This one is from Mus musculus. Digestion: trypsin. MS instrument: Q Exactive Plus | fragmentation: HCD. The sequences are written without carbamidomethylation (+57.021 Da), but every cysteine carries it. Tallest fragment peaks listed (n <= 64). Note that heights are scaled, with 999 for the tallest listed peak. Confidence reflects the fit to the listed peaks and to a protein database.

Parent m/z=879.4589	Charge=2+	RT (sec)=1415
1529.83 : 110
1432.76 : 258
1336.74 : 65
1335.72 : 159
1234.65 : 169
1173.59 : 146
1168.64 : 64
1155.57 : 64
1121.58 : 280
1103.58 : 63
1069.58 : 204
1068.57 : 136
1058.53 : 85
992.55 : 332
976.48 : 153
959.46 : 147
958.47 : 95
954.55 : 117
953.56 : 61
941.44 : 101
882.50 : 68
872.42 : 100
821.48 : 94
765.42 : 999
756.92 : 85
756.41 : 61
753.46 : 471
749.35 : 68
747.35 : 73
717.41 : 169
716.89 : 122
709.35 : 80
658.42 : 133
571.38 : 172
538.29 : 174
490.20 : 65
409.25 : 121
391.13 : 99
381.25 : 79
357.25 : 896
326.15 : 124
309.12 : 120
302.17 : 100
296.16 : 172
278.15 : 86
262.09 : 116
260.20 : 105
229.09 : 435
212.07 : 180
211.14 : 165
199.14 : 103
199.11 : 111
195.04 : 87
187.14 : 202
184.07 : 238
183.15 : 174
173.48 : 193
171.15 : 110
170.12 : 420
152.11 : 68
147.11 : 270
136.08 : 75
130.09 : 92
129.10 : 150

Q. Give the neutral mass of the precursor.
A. 1756.903 Da, i.e. (m/z − 1.00728) × 2.

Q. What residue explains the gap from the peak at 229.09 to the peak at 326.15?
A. A residue mass of 97.05, that of proline (P), matches the observed gap of 97.06.

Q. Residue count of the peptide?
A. The peptide is 15 residues long.

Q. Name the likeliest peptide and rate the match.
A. NNPPTLEGNYSK[+86.0368]PLK
Assignment confidence: highly likely

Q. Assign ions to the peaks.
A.
m/z 129.10: y1-18
m/z 130.09: y1-17
m/z 136.08: immonium Y
m/z 147.11: y1
m/z 183.15: int. PL-28
m/z 199.11: int. PT
m/z 211.14: int. PL
m/z 212.07: b2-17
m/z 229.09: b2
m/z 260.20: y2
m/z 278.15: int. PPT-18
m/z 296.16: int. PPT
m/z 302.17: int. SK[+86.0368]
m/z 309.12: b3-17
m/z 326.15: b3
m/z 357.25: y3
m/z 409.25: int. PPTL
m/z 538.29: int. PPTLE
m/z 571.38: y4
m/z 658.42: y5
m/z 716.89: y12^2+
m/z 749.35: b7-17
m/z 756.41: y13-18^2+
m/z 756.92: y13-18^2+ M+1
m/z 765.42: y13^2+
m/z 821.48: y6
m/z 992.55: y8
m/z 1103.58: y9-18
m/z 1121.58: y9
m/z 1335.72: y11
m/z 1432.76: y12
m/z 1529.83: y13

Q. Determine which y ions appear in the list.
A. y1, y2, y3, y4, y5, y6, y8, y9, y11, y12 and y13.

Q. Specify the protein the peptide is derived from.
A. Serine/threonine-protein kinase 24 (Stk24, Q99KH8), residues 234 to 248.

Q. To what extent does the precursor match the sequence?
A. Computed m/z 879.4571, giving +2.1 ppm error.